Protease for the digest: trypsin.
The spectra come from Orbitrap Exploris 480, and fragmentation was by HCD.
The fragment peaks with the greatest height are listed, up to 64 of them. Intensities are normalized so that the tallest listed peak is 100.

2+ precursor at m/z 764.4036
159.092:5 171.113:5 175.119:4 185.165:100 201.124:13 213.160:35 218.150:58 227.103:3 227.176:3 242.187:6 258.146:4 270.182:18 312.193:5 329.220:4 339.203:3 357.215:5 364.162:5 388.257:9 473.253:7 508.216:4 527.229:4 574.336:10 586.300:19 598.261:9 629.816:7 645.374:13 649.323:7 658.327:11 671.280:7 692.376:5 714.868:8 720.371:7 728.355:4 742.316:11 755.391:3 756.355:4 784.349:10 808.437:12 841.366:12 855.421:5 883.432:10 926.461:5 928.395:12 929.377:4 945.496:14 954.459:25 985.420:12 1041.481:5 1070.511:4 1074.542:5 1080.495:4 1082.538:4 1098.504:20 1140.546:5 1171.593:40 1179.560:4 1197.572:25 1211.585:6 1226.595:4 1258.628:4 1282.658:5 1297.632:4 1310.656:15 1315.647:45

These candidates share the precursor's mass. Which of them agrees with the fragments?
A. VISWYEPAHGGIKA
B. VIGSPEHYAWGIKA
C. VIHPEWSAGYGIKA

B
Matched b and y ions per candidate: 10 for A, 23 for B and 9 for C.

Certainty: 99%
Assigned peaks: 185.165 a2; 218.150 y2; 1315.647 y12; 1171.593 y10; 213.160 b2; 1197.572 b11; 586.300 y10^2; 270.182 b3; 1310.656 b12; 945.496 y8; 201.124 y2-NH3; 645.374 y6; 808.437 y7; 658.327 y12^2; 574.336 y5; 784.349 internal PEHYAW; 883.432 b8; 388.257 y4; 598.261 internal PEHYA; 714.868 y13^2; 720.371 b7; 473.253 y8^2; 629.816 y11^2; 649.323 y12-H2O^2; 242.187 a3; 1140.546 b10; 364.162 internal PEH; 1074.542 y9; 357.215 b4; 171.113 internal IG; 1282.658 a12; 692.376 a7; 159.092 imm(W); 1297.632 y12-H2O; 527.229 internal PEHY; 258.146 internal IGS; 1258.628 y11; 1179.560 b11-H2O; 329.220 a4; 227.103 internal PE; 339.203 b4-H2O; 755.391 precursor-H2O^2